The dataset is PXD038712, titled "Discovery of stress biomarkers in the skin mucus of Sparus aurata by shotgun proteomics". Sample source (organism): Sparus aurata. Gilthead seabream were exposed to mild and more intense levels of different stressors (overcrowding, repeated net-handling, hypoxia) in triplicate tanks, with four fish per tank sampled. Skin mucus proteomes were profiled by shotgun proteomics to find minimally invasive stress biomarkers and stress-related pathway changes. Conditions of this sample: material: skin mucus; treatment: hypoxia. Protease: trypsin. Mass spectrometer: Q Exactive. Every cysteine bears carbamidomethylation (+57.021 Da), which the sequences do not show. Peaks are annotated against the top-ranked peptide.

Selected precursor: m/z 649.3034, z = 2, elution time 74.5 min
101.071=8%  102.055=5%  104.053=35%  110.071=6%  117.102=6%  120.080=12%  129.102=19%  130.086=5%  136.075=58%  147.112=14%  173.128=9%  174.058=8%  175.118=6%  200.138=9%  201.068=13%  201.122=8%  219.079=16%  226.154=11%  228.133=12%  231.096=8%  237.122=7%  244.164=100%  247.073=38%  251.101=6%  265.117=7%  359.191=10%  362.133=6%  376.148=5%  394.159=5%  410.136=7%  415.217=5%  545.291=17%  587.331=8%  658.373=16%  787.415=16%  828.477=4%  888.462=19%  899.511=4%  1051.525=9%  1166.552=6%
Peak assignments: [(102.055, "Imm-E"), (104.053, "Imm-M"), (129.102, "y1-H2O"), (130.086, "y1-NH3"), (136.075, "Imm-Y"), (147.112, "y1"), (173.128, "internal IS-CO"), (201.122, "internal IS"), (219.079, "a2"), (226.154, "y2-H2O"), (231.096, "internal TE"), (237.122, "internal YT-CO"), (244.164, "y2"), (247.073, "b2"), (265.117, "internal YT"), (359.191, "y3"), (376.148, "internal YTE-H2O"), (394.159, "internal YTE"), (410.136, "b3"), (415.217, "internal ISVD"), (545.291, "y5"), (658.373, "y6"), (787.415, "y7"), (888.462, "y8"), (1051.525, "y9"), (1166.552, "y10")]
Proposed sequence: MDYTEISVDPK
ID confidence: 0.99
Chemical formula: C56H88N12O21S
Precursor error: +1.1 ppm
Cleavages seen: 9 of 10
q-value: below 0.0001
Species: Sparus aurata
Neutral mass: 1296.592 Da
Residues the ladder does not order: S7-V8